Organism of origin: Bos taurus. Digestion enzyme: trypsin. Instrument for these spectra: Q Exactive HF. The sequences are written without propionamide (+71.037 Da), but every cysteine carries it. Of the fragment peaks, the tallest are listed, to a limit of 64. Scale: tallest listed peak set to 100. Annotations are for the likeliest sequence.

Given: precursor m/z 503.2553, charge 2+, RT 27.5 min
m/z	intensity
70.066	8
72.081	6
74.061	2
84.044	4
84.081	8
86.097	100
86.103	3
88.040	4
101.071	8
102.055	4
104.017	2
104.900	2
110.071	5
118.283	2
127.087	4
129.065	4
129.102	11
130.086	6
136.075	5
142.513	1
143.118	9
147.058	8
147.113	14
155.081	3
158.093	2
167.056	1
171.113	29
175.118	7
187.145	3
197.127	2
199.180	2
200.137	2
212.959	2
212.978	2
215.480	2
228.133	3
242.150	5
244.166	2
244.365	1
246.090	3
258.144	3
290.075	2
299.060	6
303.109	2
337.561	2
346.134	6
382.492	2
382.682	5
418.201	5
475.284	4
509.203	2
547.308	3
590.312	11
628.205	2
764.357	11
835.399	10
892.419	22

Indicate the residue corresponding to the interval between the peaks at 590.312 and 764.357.
Observed difference: 174.045. Matching residue: cysteine (C) with propionamide. Residue mass: 174.046.

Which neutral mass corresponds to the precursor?
That works out to 1004.496 Da: (m/z − 1.00728) × 2.

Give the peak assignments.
{"y1 +K": 147.113, "y4 +NTL": 475.284, "y5 +D": 590.312, "y6 +C": 764.357, "y6 2+": 382.682, "y7 +A": 835.399, "y7 2+": 418.201, "y8 +G": 892.419, "b2 +LG": 171.113, "b3 +A": 242.150, "y1-H2O": 129.102, "y1-NH3": 130.086, "a2": 143.118, "internal GA-CO": 101.071, "internal GA": 129.065, "internal AC": 246.090, "internal GAC": 303.109, "imm(T)": 74.061, "imm(K-NH3)": 84.081, "imm(L/I)": 86.097, "imm(D)": 88.040}

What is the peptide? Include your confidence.
  LGACDNTLK, probability 0.99

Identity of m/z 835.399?
m/z 835.399, ion y7, the last 7 residues (ACDNTLK), charge 1+.

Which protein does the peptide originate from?
Antithrombin-III (SERPINC1, F1MSZ6), residues 125 to 133.

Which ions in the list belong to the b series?
b2 and b3.